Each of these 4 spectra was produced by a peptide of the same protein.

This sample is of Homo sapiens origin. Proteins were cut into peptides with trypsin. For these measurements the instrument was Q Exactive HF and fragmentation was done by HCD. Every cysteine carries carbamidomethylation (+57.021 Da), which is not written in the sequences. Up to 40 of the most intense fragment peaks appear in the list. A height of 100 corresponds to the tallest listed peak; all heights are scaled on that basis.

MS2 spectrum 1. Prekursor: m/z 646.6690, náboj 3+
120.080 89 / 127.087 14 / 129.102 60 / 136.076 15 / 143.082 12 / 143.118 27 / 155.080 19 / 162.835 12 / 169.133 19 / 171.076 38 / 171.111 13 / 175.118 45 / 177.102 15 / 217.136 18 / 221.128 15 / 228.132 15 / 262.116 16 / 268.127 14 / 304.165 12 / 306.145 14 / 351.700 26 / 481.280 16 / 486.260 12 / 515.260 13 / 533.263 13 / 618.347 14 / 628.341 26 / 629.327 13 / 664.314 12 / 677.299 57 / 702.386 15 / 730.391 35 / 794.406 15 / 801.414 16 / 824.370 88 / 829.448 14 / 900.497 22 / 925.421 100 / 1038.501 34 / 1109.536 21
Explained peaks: 120.080 is Imm-F, 143.118 is int. VA-CO, 171.111 is int. VA, 175.118 is y1, 217.136 is a2, 228.132 is int. GVA, 262.116 is int. FN, 304.165 is y2, 677.299 is y5, 730.391 is b7, 824.370 is y6, 829.448 is b8, 900.497 is b9, 925.421 is y7, 1038.501 is y8, 1109.536 is y9
Putative peptide: IMKSNVGVALTFNCVER (confidence 99%)

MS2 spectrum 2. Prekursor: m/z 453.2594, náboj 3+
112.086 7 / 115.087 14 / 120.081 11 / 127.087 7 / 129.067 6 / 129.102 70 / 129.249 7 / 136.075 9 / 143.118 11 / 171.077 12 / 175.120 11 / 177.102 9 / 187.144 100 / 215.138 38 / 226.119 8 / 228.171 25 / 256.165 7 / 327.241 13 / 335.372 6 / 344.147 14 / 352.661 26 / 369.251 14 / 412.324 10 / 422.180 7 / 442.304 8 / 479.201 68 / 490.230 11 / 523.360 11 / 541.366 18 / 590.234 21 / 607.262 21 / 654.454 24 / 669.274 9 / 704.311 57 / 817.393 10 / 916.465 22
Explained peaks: 112.086 is Imm-R-NH3, 175.120 is y1, 187.144 is a2, 215.138 is b2, 226.119 is int. PQ, 228.171 is int. VK, 327.241 is int. VKV, 344.147 is y6-NH3(2+), 352.661 is y6(2+), 422.180 is y3, 442.304 is b4, 479.201 is y4, 523.360 is b5-H2O, 541.366 is b5, 590.234 is y5-NH3, 607.262 is y5, 654.454 is b6, 704.311 is y6, 817.393 is y7, 916.465 is y8
Putative peptide: TLVKVIPQGSCR (confidence 99%)

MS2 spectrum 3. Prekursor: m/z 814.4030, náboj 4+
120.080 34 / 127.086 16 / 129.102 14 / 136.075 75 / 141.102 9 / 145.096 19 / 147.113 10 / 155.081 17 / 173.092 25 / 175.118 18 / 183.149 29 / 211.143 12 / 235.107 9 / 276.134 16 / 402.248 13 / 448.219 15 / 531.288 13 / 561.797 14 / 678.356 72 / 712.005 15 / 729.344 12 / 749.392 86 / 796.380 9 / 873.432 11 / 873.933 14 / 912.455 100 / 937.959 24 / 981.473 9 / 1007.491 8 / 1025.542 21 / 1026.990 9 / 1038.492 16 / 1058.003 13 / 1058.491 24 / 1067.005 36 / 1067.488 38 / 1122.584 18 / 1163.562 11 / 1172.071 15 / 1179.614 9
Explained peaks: 120.080 is Imm-F, 136.075 is Imm-Y, 145.096 is a2, 155.081 is b2-H2O, 173.092 is b2, 175.118 is y1, 183.149 is int. PI-CO, 211.143 is int. PI, 235.107 is int. YA, 276.134 is int. FQ, 402.248 is y3, 448.219 is b4, 531.288 is y4, 561.797 is y9(2+), 678.356 is y5, 749.392 is y6, 873.432 is b16(2+), 873.933 is b16(2+) isotope, 912.455 is y7, 937.959 is b17(2+), 981.473 is b18(2+), 1025.542 is y8, 1038.492 is b19(2+), 1058.003 is b20-H2O(2+), 1058.491 is b20-NH3(2+), 1067.005 is b20(2+), 1122.584 is y9, 1163.562 is b22-NH3(2+), 1172.071 is b22(2+), 1179.614 is y10
Putative peptide: TAFQISM[+15.9949]AKPRPNSAEESNGPIYAFENLR (confidence 98%)

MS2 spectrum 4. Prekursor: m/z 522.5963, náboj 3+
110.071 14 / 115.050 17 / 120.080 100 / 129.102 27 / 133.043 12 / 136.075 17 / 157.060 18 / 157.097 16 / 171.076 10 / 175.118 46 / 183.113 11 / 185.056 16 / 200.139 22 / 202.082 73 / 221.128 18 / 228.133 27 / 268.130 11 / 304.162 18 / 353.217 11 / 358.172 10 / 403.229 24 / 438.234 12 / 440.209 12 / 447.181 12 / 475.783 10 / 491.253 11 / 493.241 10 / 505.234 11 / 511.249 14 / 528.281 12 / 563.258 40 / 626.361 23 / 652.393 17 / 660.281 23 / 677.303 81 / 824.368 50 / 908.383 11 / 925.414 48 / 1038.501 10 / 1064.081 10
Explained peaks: 120.080 is Imm-F, 129.102 is int. VG-CO, 133.043 is Imm-C(cam), 157.097 is int. VG, 175.118 is y1, 185.056 is b2-NH3, 202.082 is b2, 228.133 is int. GVA, 304.162 is y2, 358.172 is b4, 403.229 is y3, 440.209 is b5-NH3, 511.249 is b6-NH3, 528.281 is b6, 563.258 is y4, 660.281 is y5-NH3, 677.303 is y5, 824.368 is y6, 908.383 is y7-NH3, 925.414 is y7, 1038.501 is y8
Putative peptide: SNVGVALTFNCVER (confidence 99%)

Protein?
Cartilage intermediate layer protein 1 (CILP, O75339).

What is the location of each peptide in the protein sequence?
TAFQISMAKPRPNSAEESNGPIYAFENLR (872-900), TLVKVIPQGSCR (1023-1034), IMKSNVGVALTFNCVER (1106-1122), SNVGVALTFNCVER (1109-1122).

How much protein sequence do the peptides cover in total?
That is 58 of 1184 residues, so 5%.